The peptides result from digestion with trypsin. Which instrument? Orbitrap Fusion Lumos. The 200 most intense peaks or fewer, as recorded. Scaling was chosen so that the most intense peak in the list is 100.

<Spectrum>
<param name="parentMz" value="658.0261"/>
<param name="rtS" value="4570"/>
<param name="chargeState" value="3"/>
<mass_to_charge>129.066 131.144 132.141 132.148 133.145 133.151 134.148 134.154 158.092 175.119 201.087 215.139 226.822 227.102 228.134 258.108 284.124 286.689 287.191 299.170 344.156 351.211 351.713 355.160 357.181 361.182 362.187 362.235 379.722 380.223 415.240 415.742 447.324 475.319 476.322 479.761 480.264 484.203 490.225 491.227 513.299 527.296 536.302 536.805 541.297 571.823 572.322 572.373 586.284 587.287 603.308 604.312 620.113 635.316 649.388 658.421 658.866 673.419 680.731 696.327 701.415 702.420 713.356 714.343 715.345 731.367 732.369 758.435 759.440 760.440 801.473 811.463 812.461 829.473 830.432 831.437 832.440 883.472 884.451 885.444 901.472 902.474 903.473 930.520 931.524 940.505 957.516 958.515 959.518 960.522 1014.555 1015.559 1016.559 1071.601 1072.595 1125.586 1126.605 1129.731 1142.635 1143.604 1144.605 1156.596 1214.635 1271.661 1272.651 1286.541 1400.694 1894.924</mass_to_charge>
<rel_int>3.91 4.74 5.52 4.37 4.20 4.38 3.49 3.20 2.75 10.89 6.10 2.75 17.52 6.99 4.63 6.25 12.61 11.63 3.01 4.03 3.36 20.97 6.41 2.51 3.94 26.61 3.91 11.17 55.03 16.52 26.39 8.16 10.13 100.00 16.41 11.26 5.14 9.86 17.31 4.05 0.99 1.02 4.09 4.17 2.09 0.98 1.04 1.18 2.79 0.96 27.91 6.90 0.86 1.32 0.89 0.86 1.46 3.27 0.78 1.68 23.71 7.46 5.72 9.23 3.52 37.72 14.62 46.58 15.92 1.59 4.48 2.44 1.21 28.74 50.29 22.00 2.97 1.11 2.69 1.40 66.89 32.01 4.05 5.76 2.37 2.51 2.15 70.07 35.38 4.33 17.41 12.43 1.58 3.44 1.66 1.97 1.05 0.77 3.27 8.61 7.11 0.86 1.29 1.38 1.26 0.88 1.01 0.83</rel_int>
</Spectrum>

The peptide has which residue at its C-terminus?
Residue: arginine (R).

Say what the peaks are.
175.119: y1 +R
361.182: y3 +GE
490.225: y4 +E
603.308: y5 +L
731.367: y6 +Q
830.432: y7 +V
901.472: y8 +A
1014.555: y9 +I
1143.604: y10 +E
1214.635: y11 +A
1271.661: y12 +G
1400.694: y13 +E
362.235: b1 +[+304.2071]-G
475.319: b2 +L
572.373: b3 +P
701.415: b4 +E
758.435: b5 +G
829.473: b6 +A
958.515: b7 +E
1071.601: b8 +I
1142.635: b9 +A
158.092: y1-NH3
344.156: y3-NH3
586.284: y5-NH3
713.356: y6-H2O
714.343: y6-NH3
357.181: y6-H2O^2
884.451: y8-NH3
1125.586: y10-H2O
811.463: b6-H2O
940.505: b7-H2O
447.324: a2
673.419: a4
801.473: a6
930.520: a7
129.066: internal GA
201.087: internal AE
227.102: internal PE
228.134: internal VQ
258.108: internal EGA
284.124: internal PEG
299.170: internal AVQ
355.160: internal PEGA
484.203: internal PEGAE
131.144: reporter
132.141: reporter
132.148: reporter
133.145: reporter
133.151: reporter
134.148: reporter
134.154: reporter
362.187: y3 iso1
476.322: b2 iso1
491.227: y4 iso1
587.287: y5-NH3 iso1
604.312: y5 iso1
702.420: b4 iso1
715.345: y6-NH3 iso1
732.369: y6 iso1
759.440: b5 iso1
760.440: b5 iso2
812.461: b6-H2O iso1
831.437: y7 iso1
832.440: y7 iso2
902.474: y8 iso1
903.473: y8 iso2
931.524: a7 iso1
959.518: b7 iso1
960.522: b7 iso2
1015.559: y9 iso1
1016.559: y9 iso2
1072.595: b8 iso1
1144.605: y10 iso1

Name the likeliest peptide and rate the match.
[+304.2071]-GLPEGAEIAVQLEGER - 0.99

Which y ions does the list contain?
y1, y3, y4, y5, y6, y7, y8, y9, y10, y11, y12 and y13.

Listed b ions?
b1, b2, b3, b4, b5, b6, b7, b8 and b9.